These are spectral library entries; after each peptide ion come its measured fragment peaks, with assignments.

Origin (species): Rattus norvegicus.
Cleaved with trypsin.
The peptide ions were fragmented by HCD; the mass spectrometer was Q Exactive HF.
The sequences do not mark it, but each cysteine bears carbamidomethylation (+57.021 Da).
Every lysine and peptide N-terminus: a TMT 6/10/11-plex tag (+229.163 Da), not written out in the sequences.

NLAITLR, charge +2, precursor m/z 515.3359
102.055 9
110.072 46
112.087 11 immonium R-NH3
120.081 20
136.076 10
158.093 19 y1-NH3
175.119 100 y1
201.103 10
215.139 10
217.198 13
230.171 80 cleaved tag
247.112 19
248.181 16
271.177 13 y2-NH3
331.218 14
344.214 17 b1
376.276 40
444.304 39
457.299 28 b2
484.752 24
487.314 15
489.361 10
493.325 17
506.334 11 prec-H2O²⁺
506.828 14 prec-NH3²⁺
528.335 47 b3
573.376 13 y5
641.421 39 b4
659.320 26
661.325 11
686.458 10 y6
695.355 10
699.502 13
706.400 20
724.476 14
730.359 20
742.469 32 b5
800.503 11
871.540 24
872.545 45
How sure: very high

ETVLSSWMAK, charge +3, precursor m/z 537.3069
104.053 19 immonium M
120.081 100
136.076 16
159.092 80 immonium W
183.150 17
217.006 10
230.171 50 cleaved tag
241.111 11
242.107 10
304.143 28
305.138 20
343.256 27
376.276 67 y1
447.314 80 y2
460.799 40
471.314 28
473.331 15
489.360 13
528.336 29
559.329 26 b3
565.870 12
576.388 10
578.354 47 y3
618.382 64
641.419 42
672.415 22 b4
684.375 22
731.467 26
741.429 10 b5-H2O
754.509 22
755.404 27
759.442 19 b5
818.497 13
828.468 24 b6-H2O
846.469 19
868.495 9
905.528 10
920.593 10
944.543 15
962.552 46
How sure: very high